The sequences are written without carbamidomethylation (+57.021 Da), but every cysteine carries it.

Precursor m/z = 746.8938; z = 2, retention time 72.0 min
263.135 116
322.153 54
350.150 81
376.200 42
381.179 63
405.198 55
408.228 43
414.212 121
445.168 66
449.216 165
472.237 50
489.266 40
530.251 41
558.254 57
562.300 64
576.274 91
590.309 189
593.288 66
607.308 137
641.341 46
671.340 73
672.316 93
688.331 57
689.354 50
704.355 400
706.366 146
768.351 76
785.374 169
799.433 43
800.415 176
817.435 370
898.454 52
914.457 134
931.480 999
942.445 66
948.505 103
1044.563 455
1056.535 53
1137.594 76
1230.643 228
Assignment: VYWINLNTDNIK
P(correct): 99%
Lower-ranked matches: none
Mods: none
Formula: C69H105N17O20
Precursor error: +0.6 ppm
Explained intensity: 72%
Observed mass: 1491.773 Da
Stretches of unproven order: V1-Y2, D9-K12
Fragment ions:
263.135 116 b2
322.153 54 int. YW-CO
350.150 81 int. YW
376.200 42 ?
381.179 63 ?
405.198 55 ?
408.228 43 ?
414.212 121 int. WIN
445.168 66 int. NTDN
449.216 165 b3
472.237 50 y4-NH3
489.266 40 y4
530.251 41 ?
558.254 57 ?
562.300 64 b4
576.274 91 ?
590.309 189 y5
593.288 66 ?
607.308 137 y10-NH3 2+
641.341 46 ?
671.340 73 ?
672.316 93 ?
688.331 57 ?
689.354 50 ?
704.355 400 y6
706.366 146 ?
768.351 76 ?
785.374 169 ?
799.433 43 y7-H2O
800.415 176 y7-NH3
817.435 370 y7
898.454 52 ?
914.457 134 y8-NH3
931.480 999 y8
942.445 66 ?
948.505 103 ?
1044.563 455 y9
1056.535 53 ?
1137.594 76 ?
1230.643 228 y10

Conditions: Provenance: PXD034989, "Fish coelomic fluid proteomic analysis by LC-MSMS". The peptides come from proteins digested with trypsin. The mass spectrometer used for acquisition was timsTOF Pro.